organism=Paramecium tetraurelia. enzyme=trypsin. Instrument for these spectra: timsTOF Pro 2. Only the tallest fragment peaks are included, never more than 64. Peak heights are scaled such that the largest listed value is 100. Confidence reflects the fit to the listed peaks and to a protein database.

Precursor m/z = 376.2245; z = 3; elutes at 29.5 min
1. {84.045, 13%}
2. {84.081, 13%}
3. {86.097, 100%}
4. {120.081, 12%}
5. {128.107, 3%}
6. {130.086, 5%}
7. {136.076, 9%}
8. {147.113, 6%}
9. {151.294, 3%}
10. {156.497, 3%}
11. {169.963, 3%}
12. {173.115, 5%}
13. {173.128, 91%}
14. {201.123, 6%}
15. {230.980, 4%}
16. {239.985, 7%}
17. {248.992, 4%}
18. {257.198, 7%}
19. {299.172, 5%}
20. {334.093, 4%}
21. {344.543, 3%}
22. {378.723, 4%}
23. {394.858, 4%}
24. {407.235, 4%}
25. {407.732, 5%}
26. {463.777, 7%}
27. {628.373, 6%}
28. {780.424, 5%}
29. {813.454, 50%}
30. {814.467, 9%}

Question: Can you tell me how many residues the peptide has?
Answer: Residue count: 10.

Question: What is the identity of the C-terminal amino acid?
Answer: The residue is lysine (K).

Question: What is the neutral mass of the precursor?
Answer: Evaluating 3 × (m/z − 1.00728) gives 1125.652 Da.

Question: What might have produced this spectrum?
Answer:
  SIIGQIRPDK - 99%

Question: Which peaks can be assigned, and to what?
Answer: {"86.097": "imm. L/I", "173.128": "a2+", "813.454": "y7+", "84.045": "imm. Q-NH3", "84.081": "imm. K-NH3", "463.777": "y8++", "147.113": "y1+", "628.373": "y5+", "201.123": "b2+", "130.086": "y1-NH3+", "299.172": "int. IGQ", "378.723": "y6++", "407.235": "y7++"}

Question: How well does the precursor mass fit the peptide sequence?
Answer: theoretical_mz=376.2241; error=+0.9 ppm.